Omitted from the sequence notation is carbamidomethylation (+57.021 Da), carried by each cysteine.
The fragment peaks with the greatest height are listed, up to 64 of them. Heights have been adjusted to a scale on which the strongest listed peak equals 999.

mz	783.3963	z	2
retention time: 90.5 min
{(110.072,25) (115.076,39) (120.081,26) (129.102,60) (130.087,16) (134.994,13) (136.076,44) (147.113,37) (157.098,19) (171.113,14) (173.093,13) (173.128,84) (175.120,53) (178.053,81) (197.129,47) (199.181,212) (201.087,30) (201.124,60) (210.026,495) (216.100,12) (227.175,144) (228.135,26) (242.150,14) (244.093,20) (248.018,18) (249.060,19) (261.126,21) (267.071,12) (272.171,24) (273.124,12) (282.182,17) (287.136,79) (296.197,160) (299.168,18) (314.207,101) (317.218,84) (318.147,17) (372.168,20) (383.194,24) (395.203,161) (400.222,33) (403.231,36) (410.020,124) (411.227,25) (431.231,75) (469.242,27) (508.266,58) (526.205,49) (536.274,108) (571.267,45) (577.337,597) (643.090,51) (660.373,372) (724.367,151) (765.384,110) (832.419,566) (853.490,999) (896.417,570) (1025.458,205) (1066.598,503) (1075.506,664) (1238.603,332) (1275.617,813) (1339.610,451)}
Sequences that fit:
  LLSLNEGDM[Oxidation]PYGIK (prob. 0.99)
Molecular formula: C69H112N16O23S | Explained intensity: 57% | Backbone bonds with an ion: 8 of 13 | Observed mass: 1564.778 Da | Residues the ladder does not order: L4-N5, G7-D8, P10-Y11, G12-I13
Identified fragments: {"129.102": "y1-18", "130.087": "y1-17", "136.076": "imm Y", "147.113": "y1", "199.181": "a2", "227.175": "b2", "296.197": "b3-18", "314.207": "b3", "317.218": "y3", "318.147": "int. PYG", "431.231": "int. PYGI", "577.337": "y5", "660.373": "y6-64", "724.367": "y6", "832.419": "y8-64", "896.417": "y8", "1025.458": "y9", "1075.506": "y10-64", "1275.617": "y12-64", "1339.610": "y12"}
Likely co-fragmented peptide: TGQIVNVPVGPGTLGR/2 at m/z 782.94, with y1 175.120, b3 287.136, b4 400.222, y9 853.490, y11 1066.598

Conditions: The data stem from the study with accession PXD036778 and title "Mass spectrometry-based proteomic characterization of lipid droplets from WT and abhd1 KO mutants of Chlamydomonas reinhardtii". The origin of the sample is Chlamydomonas reinhardtii. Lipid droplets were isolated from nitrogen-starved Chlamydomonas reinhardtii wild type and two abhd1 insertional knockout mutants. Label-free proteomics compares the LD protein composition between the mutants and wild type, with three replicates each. Experimental condition: material: isolated lipid droplets; treatment: nitrogen starvation; genotype: wild type. Cleavage enzyme: trypsin. Which instrument? Q Exactive HF.